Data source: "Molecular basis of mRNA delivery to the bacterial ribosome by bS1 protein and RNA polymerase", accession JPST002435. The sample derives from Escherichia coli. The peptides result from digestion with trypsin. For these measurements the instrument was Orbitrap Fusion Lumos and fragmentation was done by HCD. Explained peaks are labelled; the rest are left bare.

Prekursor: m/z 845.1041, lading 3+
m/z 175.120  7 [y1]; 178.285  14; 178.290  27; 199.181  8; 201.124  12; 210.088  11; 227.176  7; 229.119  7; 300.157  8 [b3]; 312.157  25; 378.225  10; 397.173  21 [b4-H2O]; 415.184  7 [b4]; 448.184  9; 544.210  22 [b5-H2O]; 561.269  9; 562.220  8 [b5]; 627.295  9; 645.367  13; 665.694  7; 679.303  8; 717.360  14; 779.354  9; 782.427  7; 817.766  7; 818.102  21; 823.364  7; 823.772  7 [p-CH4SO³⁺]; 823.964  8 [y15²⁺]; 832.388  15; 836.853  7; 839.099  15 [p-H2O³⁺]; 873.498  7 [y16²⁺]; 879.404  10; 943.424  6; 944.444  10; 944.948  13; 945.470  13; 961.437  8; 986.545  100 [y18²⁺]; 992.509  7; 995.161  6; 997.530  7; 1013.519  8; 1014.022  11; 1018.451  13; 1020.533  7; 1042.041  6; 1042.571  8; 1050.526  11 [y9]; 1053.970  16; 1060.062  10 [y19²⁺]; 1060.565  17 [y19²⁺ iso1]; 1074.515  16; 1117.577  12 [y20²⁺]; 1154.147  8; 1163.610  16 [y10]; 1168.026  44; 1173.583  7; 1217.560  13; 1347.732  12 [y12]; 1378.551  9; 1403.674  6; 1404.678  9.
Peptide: EGLDM[Oxidation]PEVSLVAILDADKEGFLR
Estimated confidence: good
PTMs: oxidation on M5; Precursor mass error: +4.9 ppm; Explained intensity: 35%; Cleavages seen: 9 of 22; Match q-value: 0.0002; Precursor neutral mass: 2532.290 Da; Residues whose order the peaks leave open: E1-L3, P6-E7, S9-V11, A12-I13, D15-L22